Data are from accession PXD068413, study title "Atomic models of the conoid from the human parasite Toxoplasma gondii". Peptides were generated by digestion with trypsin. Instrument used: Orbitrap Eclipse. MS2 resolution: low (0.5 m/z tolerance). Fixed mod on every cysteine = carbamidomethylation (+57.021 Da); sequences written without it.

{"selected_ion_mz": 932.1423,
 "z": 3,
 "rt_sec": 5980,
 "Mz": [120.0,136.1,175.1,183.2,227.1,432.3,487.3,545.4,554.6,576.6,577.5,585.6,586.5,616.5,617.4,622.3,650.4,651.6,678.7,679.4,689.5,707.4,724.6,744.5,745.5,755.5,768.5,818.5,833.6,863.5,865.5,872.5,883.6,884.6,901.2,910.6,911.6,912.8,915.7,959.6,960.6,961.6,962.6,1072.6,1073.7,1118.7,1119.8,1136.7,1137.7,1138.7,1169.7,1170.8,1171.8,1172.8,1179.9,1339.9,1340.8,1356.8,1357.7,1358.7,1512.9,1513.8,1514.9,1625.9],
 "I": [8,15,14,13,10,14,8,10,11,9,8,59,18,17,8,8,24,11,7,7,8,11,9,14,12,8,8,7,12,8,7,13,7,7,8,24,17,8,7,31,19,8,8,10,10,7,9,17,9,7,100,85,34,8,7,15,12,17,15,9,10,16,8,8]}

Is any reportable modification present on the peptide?
None.

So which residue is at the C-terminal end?
Arginine, i.e. R.

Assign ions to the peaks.
1169.7,y10
1170.8,y10 13C
585.6,y10++
959.6,y8
910.6,b7
650.4,b5
960.6,y8 13C
616.5,y5
911.6,b7 13C
1356.8,b11
1136.7,b9
1339.9,y12
136.1,imm Y
1357.7,b11 13C
744.5,y6
175.1,y1
432.3,y3
872.5,y7
1340.8,y12 13C
651.6,b5 13C
1072.6,y9
1512.9,b13
545.4,y4
1137.7,b9 13C
487.3,b4
622.3,a5
1625.9,b14
617.4,y5 13C
1118.7,b9-H2O

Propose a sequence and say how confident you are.
FPELYPYPEYGVGLPLSQQAIQER 99%

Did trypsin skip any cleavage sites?
Zero missed sites.

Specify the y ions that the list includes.
y1, y3, y4, y5, y6, y7, y8, y9, y10 and y12.

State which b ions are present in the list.
b4, b5, b7, b9, b11, b13 and b14.

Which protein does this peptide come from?
Uncharacterized protein (TGME49_223780, S8GEN9), residues 792 to 815.